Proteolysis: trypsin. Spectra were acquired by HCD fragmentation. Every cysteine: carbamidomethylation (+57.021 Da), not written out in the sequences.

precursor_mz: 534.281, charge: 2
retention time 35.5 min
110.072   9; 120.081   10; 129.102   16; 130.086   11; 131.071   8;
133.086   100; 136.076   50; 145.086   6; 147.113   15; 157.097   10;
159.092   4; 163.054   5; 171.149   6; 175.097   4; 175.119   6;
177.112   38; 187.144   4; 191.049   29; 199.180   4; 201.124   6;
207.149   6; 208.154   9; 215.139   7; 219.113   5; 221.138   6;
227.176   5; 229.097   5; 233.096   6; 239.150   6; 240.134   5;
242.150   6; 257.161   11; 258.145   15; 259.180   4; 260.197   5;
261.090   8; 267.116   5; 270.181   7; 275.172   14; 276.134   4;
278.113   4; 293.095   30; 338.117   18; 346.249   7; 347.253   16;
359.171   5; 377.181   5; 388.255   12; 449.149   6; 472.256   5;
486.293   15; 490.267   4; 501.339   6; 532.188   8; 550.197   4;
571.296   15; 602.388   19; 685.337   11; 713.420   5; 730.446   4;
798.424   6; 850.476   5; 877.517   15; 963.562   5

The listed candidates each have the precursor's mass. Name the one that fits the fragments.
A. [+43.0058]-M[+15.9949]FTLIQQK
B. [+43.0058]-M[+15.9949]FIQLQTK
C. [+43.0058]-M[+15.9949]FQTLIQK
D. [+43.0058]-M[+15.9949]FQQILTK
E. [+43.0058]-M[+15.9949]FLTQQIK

Candidate C, [+43.0058]-M[+15.9949]FQTLIQK. Totals of matched b and y ions: 6 for A, 5 for B, 9 for C, 6 for D and 7 for E.

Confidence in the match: high, 90%
Ion assignments:
120.08	imm. F
129.10	y1-H2O
130.09	y1-NH3
147.11	y1
163.05	a1
191.05	b1
257.16	y2-H2O
258.15	y2-NH3
275.17	y2
338.12	b2
359.17	int(FQT-H2O)
377.18	int(FQT)
388.26	y3
449.15	b3-NH3
490.27	int(FQTL)
501.34	y4
550.20	b4-NH3
602.39	y5
713.42	y6-NH3
730.45	y6
877.52	y7